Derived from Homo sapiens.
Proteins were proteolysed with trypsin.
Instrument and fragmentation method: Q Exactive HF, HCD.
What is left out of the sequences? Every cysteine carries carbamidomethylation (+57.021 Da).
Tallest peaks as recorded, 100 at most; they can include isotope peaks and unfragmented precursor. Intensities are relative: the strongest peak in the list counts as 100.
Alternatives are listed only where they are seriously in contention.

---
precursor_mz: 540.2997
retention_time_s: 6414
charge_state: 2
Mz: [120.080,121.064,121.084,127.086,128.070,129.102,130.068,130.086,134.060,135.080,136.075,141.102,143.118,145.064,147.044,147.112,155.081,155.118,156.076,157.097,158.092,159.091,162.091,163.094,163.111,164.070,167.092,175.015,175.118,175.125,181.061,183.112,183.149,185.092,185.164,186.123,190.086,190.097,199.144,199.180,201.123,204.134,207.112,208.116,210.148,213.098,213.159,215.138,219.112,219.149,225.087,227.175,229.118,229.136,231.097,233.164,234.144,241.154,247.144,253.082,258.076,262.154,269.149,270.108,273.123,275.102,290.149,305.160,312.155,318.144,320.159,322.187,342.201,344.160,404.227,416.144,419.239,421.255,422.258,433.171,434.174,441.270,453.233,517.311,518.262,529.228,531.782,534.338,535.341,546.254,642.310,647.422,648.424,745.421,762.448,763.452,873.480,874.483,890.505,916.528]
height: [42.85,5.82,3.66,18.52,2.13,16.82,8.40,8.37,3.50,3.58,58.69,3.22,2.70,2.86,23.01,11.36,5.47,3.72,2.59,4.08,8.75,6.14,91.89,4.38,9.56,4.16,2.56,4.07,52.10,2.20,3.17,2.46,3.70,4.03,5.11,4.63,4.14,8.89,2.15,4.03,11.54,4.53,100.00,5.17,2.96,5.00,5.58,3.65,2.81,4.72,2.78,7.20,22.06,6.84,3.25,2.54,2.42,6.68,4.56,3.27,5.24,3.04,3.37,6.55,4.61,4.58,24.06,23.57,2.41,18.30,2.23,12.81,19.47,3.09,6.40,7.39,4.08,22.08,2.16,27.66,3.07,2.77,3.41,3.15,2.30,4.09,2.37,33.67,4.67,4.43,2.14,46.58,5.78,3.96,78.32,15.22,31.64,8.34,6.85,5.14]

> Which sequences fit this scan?
[+26.0157]-YQDILVFR 0.85

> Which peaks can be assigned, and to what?
a1 = 162.09; y6 = 762.45; imm Y = 136.08; y1 = 175.12; y5 = 647.42; imm F = 120.08; y4 = 534.34; y7-NH3 = 873.48; b3 = 433.17; a2 = 290.15; y2-NH3 = 305.16; y3 = 421.26; int DI = 229.12; int DIL = 342.20; b2 = 318.14; y6 iso1 = 763.45; y2 = 322.19; int DI-CO = 201.12; y1-NH3 = 158.09; y7-NH3 iso1 = 874.48; b3-NH3 = 416.14; int IL = 227.18; y7 = 890.51; y3-NH3 = 404.23; y5 iso1 = 648.42; int LV = 213.16; int LV-CO = 185.16; int VF-CO = 219.15; y4 iso1 = 535.34; int VF = 247.14; b4 = 546.25; a1 iso1 = 163.09; b1 = 190.09; b4-NH3 = 529.23; int IL-CO = 199.18; y6-NH3 = 745.42; imm F iso1 = 121.08; y4-NH3 = 517.31; b3 iso1 = 434.17; int DILV = 441.27; precursor-NH3^2 = 531.78; a4 = 518.26; y3 iso1 = 422.26; b5-NH3 = 642.31

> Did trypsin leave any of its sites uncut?
Count: 0.

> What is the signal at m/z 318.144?
The annotation at m/z 318.144 is b2, which stands for the first 2 residues (YQ), charge 1+.